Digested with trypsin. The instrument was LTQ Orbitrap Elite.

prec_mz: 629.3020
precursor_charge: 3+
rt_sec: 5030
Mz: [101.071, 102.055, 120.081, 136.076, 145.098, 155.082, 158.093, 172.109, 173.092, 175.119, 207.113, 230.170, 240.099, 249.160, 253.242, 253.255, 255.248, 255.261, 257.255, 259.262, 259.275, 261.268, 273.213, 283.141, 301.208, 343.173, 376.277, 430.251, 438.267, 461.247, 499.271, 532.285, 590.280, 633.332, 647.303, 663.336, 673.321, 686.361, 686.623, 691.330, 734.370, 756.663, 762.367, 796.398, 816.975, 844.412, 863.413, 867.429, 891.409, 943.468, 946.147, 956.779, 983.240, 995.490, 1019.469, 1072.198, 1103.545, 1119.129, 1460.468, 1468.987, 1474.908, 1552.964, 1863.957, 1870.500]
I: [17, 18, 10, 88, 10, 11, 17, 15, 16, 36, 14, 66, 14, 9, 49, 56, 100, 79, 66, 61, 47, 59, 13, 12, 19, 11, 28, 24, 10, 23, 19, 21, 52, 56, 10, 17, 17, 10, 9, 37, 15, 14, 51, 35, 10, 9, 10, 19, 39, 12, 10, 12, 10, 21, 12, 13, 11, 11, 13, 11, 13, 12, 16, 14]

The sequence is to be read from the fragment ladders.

The 3+ precursor at m/z 629.3020 corresponds to a neutral mass of 1884.884 Da.

y-ion series, C-terminus onward, starting at 19.018 (water plus a proton):
y1 175.119: +156.101 = R
y ion 461.247: +286.128 = residues not identified by this step
y ion 532.285: +71.038 = A
y ion 633.332: +101.047 = T
y ion 796.398: +163.066 = Y
y ion 867.429: +71.031 = A
y ion 995.490: +128.061 = Q
How far from the last y ion to MH+? 890.40 = residues not identified by this step

b series, read from the N-terminus, beginning at a proton (1.007):
b1 301.208: +300.201 = A with the terminal +229.16
b2 430.251: +129.043 = E
b3 590.280: +160.029 = C(+57.02)
b4 691.330: +101.050 = T
b5 762.367: +71.037 = A
b6 891.409: +129.042 = E
b7 1019.469: +128.060 = Q

Combined: [+229.1629]-AEC[+57.0215]TAEQAYTA<gap 286.128>R. These steps give only the mass of each gap.

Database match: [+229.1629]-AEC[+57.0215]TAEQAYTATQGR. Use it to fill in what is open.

Gap 286.128 -> TQG (286.128)
Whole peptide: calculated 1884.884 Da, measured 1884.884.

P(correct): 99%
Matched peaks: {"101.071": "Q immonium", "102.055": "E immonium", "136.076": "Y immonium", "158.093": "y1-NH3", "175.119": "y1", "230.170": "whole tag", "273.213": "a1", "301.208": "b1", "343.173": "y3-NH3", "430.251": "b2", "461.247": "y4", "532.285": "y5", "590.280": "b3", "633.332": "y6", "663.336": "a4", "673.321": "b4-H2O", "691.330": "b4", "734.370": "a5", "762.367": "b5", "796.398": "y7", "863.413": "a6", "867.429": "y8", "891.409": "b6", "995.490": "y9", "1019.469": "b7"}